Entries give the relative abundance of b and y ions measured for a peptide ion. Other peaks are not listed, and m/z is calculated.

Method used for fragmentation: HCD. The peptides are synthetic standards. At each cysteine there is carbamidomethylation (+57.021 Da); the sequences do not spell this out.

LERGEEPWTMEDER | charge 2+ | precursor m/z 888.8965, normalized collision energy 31
175.119	27	y1
243.134	2	b2
304.162	100	y2
399.235	9	b3
419.188	7	y3
548.231	3	y4
549.764	2	b9(2+)
585.299	11	b5
679.272	3	y5
714.342	30	b6
767.833	21	y12(2+)
780.319	5	y6
811.394	2	b7
966.399	2	y7
997.474	5	b8
1063.451	38	y8
1192.494	9	y9
1229.562	3	b10
1321.536	2	y10
1358.604	6	b11
1378.558	12	y11
1473.631	68	b12
1602.674	10	b13

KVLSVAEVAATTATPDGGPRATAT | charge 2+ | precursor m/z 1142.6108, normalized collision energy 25
527.355	43	b5
598.392	29	b6
727.435	29	b7
730.384	57	y8
826.503	86	b8
897.540	57	b9
942.464	100	y10
968.578	57	b10
1043.512	43	y11
1047.563	14	b22(2+)
1069.625	43	b11
1083.082	29	b23(2+)
1114.549	43	y12
1215.596	29	y13
1241.710	14	b13
1316.644	29	y14
1342.758	29	b14
1387.681	29	y15
1458.718	29	y16

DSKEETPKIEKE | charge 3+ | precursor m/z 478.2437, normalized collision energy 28
148.060	100	y1
203.066	17	b2
276.155	28	y2
331.161	7	b3
345.651	7	b6(2+)
372.219	72	y6(2+)
422.742	41	y7(2+)
458.225	7	b8(2+)
460.204	17	b4
487.264	24	y8(2+)
514.767	10	b9(2+)
518.282	34	y4
551.785	79	y9(2+)
579.288	21	b10(2+)
589.246	31	b5
615.832	72	y10(2+)
643.335	52	b11(2+)
646.377	14	y5
659.348	14	y11(2+)
690.294	31	b6
743.430	28	y6
844.477	3	y7
915.442	7	b8
1028.526	3	b9
1157.568	7	b10

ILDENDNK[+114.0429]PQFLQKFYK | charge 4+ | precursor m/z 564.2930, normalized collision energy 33
147.113	19	y1
227.175	22	b2
310.176	21	y2
342.202	6	b3
400.225	4	y9(3+)
413.745	3	y6(2+)
457.245	22	y3
487.279	7	y7(2+)
551.308	5	y8(2+)
557.295	3	y12(3+)
585.340	22	y4
595.309	2	y13(3+)
599.835	100	y9(2+)
676.666	11	y15(3+)
700.315	3	b6
713.398	27	y5
720.904	23	y10(2+)
777.925	18	y11(2+)
814.358	3	b7
826.482	26	y6
835.438	25	y12(2+)
892.460	28	y13(2+)
956.981	12	y14(2+)
973.551	37	y7
1014.495	20	y15(2+)
1101.609	8	y8
1198.662	59	y9

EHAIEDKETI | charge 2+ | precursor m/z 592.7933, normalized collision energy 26
132.102	11	y1
233.150	41	y2
267.109	100	b2
338.146	48	b3
362.192	4	y3
451.230	23	b4
476.722	13	b8(2+)
490.287	10	y4
527.246	62	b9(2+)
528.272	40	y9(2+)
580.273	8	b5
605.314	17	y5
695.299	10	b6
734.357	44	y6
823.394	8	b7
847.441	42	y7
918.478	87	y8
952.437	18	b8
1053.485	10	b9

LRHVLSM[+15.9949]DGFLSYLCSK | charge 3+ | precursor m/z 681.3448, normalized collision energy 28
147.113	13	y1
234.145	16	y2
270.192	8	b2
310.206	7	b5(2+)
353.722	4	b6(2+)
394.175	27	y3
407.251	8	b3
427.239	7	b7(2+)
435.723	4	y7(2+)
484.753	27	b8(2+)
506.320	24	b4
507.260	25	y4
513.263	49	b9(2+)
586.798	41	b10(2+)
619.404	35	b5
643.340	20	b11(2+)
670.323	39	y5
686.856	10	b12(2+)
706.436	8	b6
712.315	2	y12(2+)
757.355	100	y6
853.471	6	b7
870.439	61	y7
968.498	4	b8
1017.507	18	y8
1025.520	16	b9
1074.529	11	y9
1172.588	16	b10
1189.556	11	y10

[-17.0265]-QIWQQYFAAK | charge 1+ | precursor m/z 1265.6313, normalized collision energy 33
147.113	9	y1
289.187	20	y3
411.203	21	b3
436.255	62	y4
539.261	52	b4
599.319	37	y5
667.320	100	b5
727.377	20	y6
830.383	83	b6
977.452	12	b7
1041.515	19	y8

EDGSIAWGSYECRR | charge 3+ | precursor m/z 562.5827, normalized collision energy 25
245.077	2	b2
435.698	1	y6(2+)
464.209	23	y7(2+)
557.248	49	y8(2+)
592.767	100	y9(2+)
649.309	25	y10(2+)
692.825	5	y11(2+)
721.336	20	y12(2+)
778.849	5	y13(2+)

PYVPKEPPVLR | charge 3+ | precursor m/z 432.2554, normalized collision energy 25
175.119	4	y1
242.666	9	y4(2+)
261.123	23	b2
288.203	5	y2
291.192	100	y5(2+)
293.173	5	b5(2+)
357.695	23	b6(2+)
360.192	16	b3
387.271	5	y3
406.221	9	b7(2+)
419.761	3	y7(2+)
457.245	8	b4
468.287	30	y8(2+)
484.324	47	y4
517.821	16	y9(2+)
581.377	70	y5
585.340	3	b5
599.353	11	y10(2+)
710.420	11	y6
714.382	15	b6
838.515	2	y7
935.567	3	y8

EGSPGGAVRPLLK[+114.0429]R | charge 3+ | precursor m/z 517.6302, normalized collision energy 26
187.071	3	b2
274.103	5	b3
448.793	5	y6(2+)
498.327	12	y7(2+)
533.846	10	y8(2+)
562.357	31	y9(2+)
590.867	71	y10(2+)
639.394	100	y11(2+)
682.910	12	y12(2+)
711.420	12	y13(2+)
740.478	5	y5